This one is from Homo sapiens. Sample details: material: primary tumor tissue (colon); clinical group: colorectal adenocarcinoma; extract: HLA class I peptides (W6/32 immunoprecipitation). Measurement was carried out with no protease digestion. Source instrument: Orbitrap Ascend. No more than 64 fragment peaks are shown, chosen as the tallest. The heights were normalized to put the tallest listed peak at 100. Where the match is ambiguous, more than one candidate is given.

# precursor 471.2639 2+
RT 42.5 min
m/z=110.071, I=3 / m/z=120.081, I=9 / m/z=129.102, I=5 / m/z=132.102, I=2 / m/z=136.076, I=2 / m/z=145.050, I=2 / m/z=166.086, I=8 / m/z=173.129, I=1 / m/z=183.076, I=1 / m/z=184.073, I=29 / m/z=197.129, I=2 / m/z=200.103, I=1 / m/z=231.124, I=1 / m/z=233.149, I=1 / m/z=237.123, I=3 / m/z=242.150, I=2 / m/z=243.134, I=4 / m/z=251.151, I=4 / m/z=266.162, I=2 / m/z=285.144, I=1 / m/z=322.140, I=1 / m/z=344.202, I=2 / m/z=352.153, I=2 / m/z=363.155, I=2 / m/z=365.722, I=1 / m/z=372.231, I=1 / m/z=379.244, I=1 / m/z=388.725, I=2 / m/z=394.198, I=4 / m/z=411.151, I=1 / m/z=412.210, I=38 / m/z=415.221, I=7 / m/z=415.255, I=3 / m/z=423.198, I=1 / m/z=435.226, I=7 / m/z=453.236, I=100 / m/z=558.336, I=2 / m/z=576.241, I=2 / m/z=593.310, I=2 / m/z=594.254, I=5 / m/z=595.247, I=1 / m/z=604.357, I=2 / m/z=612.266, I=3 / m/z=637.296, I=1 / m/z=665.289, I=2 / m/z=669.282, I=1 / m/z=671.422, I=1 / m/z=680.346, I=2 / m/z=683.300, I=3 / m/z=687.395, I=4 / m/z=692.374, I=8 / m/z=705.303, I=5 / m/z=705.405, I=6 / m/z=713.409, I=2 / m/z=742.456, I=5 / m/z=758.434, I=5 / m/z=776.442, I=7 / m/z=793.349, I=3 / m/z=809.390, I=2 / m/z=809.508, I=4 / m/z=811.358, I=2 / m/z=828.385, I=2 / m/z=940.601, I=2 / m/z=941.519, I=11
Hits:
* KHLGPATAF	0.90
Theoretical neutral mass: 940.5131 Da
Error: +0.2 ppm
Share of listed intensity explained: 18%
Bond coverage: 5 of 8
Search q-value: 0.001
Source protein: Protocadherin Fat 1 (FAT1, Q14517)
Position in protein: 4219-4227
Measured neutral mass: 940.513 Da
Labelled peaks:
ion	m/z
H immonium	110.071
F immonium	120.081
y1	166.086
y2	237.123
b2	266.162
b7-H2O^2	344.202
b3	379.244
b8^2	388.725
b6	604.357
b7-H2O	687.395
b7	705.405
b8-H2O	758.434
b8	776.442
prec	941.519